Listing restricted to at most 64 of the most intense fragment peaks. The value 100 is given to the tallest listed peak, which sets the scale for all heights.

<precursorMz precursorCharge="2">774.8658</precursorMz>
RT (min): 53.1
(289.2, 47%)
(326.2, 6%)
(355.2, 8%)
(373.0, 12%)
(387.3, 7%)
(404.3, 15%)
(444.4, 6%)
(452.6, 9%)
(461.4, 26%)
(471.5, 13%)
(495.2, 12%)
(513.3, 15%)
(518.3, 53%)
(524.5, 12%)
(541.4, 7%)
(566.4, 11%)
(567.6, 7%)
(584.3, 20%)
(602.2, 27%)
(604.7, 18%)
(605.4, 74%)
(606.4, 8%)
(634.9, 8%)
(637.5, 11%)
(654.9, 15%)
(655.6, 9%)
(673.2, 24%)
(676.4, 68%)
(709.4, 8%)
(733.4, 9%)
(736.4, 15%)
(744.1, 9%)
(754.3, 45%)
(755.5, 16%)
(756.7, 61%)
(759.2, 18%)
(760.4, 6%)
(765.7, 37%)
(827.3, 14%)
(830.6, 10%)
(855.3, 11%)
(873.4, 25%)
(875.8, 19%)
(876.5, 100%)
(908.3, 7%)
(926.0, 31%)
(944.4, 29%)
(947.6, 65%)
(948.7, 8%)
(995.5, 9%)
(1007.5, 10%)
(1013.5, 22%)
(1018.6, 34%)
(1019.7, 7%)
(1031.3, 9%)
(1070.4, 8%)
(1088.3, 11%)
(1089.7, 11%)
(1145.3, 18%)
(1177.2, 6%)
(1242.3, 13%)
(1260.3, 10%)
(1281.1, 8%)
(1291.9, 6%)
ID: LGSDSAAAVTASGGN[Deamidated]GGR
Confidence: firm, 98%
Other contenders: none in contention
PTMs: deamidation on N15; Molecular formula: C60H101N21O27; Backbone bonds with an ion: 12 of 17; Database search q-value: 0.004; Source protein: Major ampullate spidroin 1B variant 1 (MaSp1B1, A0A8X6WIH2); Protein's organism: Trichonephila clavipes; Neutral mass: 1547.717 Da; Order not fixed by the main ion series: L1-S3, V9-T10, G16-R18
Peak annotations: 289.2 = y3+, 355.2 = b4-H2O+, 373.0 = b4+, 387.3 = y4-NH3+, 404.3 = y4+, 461.4 = y5+, 513.3 = b6-H2O+, 518.3 = y6+, 584.3 = b7-H2O+, 602.2 = b7+, 605.4 = y7+, 606.4 = y7+ isotope, 673.2 = b8+, 676.4 = y8+, 754.3 = b9-H2O+, 755.5 = b9-H2O+ isotope, 760.4 = y9-NH3+, 765.7 = prec-H2O++, 855.3 = b10-H2O+, 873.4 = b10+, 876.5 = y10+, 944.4 = b11+, 947.6 = y11+, 948.7 = y11+ isotope, 1013.5 = b12-H2O+, 1018.6 = y12+, 1019.7 = y12+ isotope, 1070.4 = b13-H2O+, 1089.7 = y13+, 1291.9 = y15+

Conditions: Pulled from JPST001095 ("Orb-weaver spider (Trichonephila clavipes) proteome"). Sample species: Trichonephila clavipes. Conditions of this sample: material: dragline silk. Protease for the digest: trypsin. Spectrometer: LTQ Orbitrap. Fragments were measured at unit resolution, so match them within 0.5 m/z.